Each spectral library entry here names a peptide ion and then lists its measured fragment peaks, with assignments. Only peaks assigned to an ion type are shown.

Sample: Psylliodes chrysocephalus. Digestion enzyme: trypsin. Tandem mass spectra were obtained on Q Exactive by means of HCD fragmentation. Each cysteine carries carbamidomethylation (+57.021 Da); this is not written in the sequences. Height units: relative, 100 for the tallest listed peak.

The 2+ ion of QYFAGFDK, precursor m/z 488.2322
(84.045 7) <imm. Q-NH3>
(84.081 13) <imm. K-NH3>
(88.040 1) <imm. D>
(101.071 8) <a1>
(120.081 100) <imm. F>
(129.066 2) <internal AG>
(129.102 42) <y1-H2O>
(130.086 13) <y1-NH3>
(136.076 11) <imm. Y>
(147.113 28) <y1>
(177.102 2) <internal GF-CO>
(191.118 7) <internal FA-CO>
(205.097 1) <internal GF>
(219.113 12) <internal FA>
(244.130 5) <y2-H2O>
(262.141 25) <y2>
(263.101 1) <internal FD>
(264.134 20) <a2>
(274.118 17) <b2-H2O>
(275.101 3) <b2-NH3>
(276.133 5) <internal FAG>
(292.128 4) <b2>
(320.124 2) <internal GFD>
(342.671 8) <y6++>
(391.159 4) <internal AGFD>
(409.209 8) <y3>
(421.187 4) <b3-H2O>
(422.170 12) <b3-NH3>
(439.194 1) <b3>
(466.229 37) <y4>
(479.227 65) <prec-H2O++>
(492.220 4) <b4-H2O>
(537.267 41) <y5>
(549.246 5) <b5-H2O>
(684.334 28) <y6>
(696.310 3) <b6-H2O>
(811.342 6) <b7-H2O>
P(correct): 99%

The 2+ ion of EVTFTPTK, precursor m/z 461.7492
(70.066 15) <imm. P>
(72.081 39) <imm. V>
(74.061 22) <imm. T>
(84.045 4) <imm. E-H2O>
(84.081 5) <imm. K-NH3>
(102.056 4) <a1>
(120.081 51) <imm. F>
(129.103 14) <y1-H2O>
(130.087 5) <y1-NH3>
(147.113 22) <y1>
(201.124 100) <a2>
(211.108 23) <b2-H2O>
(229.118 17) <b2>
(230.150 3) <y2-H2O>
(248.160 12) <y2>
(312.155 22) <b3-H2O>
(327.203 4) <y3-H2O>
(338.683 18) <y6-H2O++>
(345.213 76) <y3>
(347.692 4) <y6++>
(428.248 5) <y4-H2O>
(446.261 52) <y4>
(575.317 5) <y5-H2O>
(593.330 17) <y5>
(694.376 28) <y6>
P(correct): 99%

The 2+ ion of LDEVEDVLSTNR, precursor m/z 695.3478
(102.055 6) <imm. E>
(158.092 3) <y1-NH3>
(175.119 19) <y1>
(185.164 2) <internal VL-CO>
(201.123 31) <a2>
(211.108 5) <b2-H2O>
(213.160 3) <internal VL>
(217.082 3) <internal DE-CO>
(229.118 80) <b2>
(245.077 22) <internal DE>
(272.136 3) <y2-NH3>
(289.162 7) <y2>
(326.135 3) <internal DEV-H2O>
(330.165 7) <a3>
(340.151 8) <b3-H2O>
(344.145 23) <internal DEV>
(358.161 84) <b3>
(390.210 13) <y3>
(429.233 10) <a4>
(439.219 4) <b4-H2O>
(443.210 2) <internal VEDV>
(457.229 16) <b4>
(473.187 9) <internal DEVE>
(477.242 57) <y4>
(573.298 3) <y5-NH3>
(586.275 3) <b5>
(590.326 64) <y5>
(683.292 3) <b6-H2O>
(686.346 3) <prec-H2O++>
(689.393 31) <y6>
(701.296 7) <b6>
(800.367 3) <b7>
(804.420 52) <y7>
(915.453 7) <y8-H2O>
(933.463 100) <y8>
(1032.531 33) <y9>
(1143.563 5) <y10-H2O>
(1161.570 37) <y10>
(1276.600 12) <y11>
P(correct): 99%

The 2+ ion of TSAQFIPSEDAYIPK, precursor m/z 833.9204
(120.082 2) <imm. F>
(129.102 4) <y1-H2O>
(136.076 2) <imm. Y>
(147.113 3) <y1>
(159.077 2) <internal SA>
(161.092 5) <a2>
(171.076 8) <b2-H2O>
(189.087 11) <b2>
(200.103 15) <internal AQ>
(226.154 4) <y2-H2O>
(233.165 3) <internal FI-CO>
(242.113 15) <b3-H2O>
(244.165 30) <y2>
(248.139 3) <internal QF-CO>
(260.124 4) <b3>
(261.159 3) <internal FI>
(269.125 3) <internal SAQ-H2O>
(276.134 8) <internal QF>
(287.135 9) <internal SAQ>
(296.125 3) <internal PSE-H2O>
(314.133 5) <internal PSE>
(347.171 12) <internal AQF>
(350.133 4) <internal DAY>
(357.249 8) <y3>
(360.189 2) <a4>
(370.171 4) <b4-H2O>
(388.182 19) <b4>
(389.221 3) <internal QFI>
(429.162 16) <internal PSED>
(434.203 6) <internal SAQF>
(460.255 2) <internal AQFI>
(463.218 5) <internal DAYI>
(479.174 2) <internal EDAY>
(500.202 13) <internal PSEDA>
(507.256 6) <a5>
(510.257 4) <y9++>
(517.240 15) <b5-H2O>
(518.228 6) <b5-NH3>
(535.251 28) <b5>
(591.353 5) <y5>
(620.341 3) <a6>
(630.323 8) <b6-H2O>
(648.338 9) <b6>
(663.262 33) <internal PSEDAY>
(695.356 2) <y12-H2O++>
(706.375 3) <y6>
(922.452 2) <y8>
(1019.504 100) <y9>
(1132.588 17) <y10>
(1279.656 13) <y11>
P(correct): 99%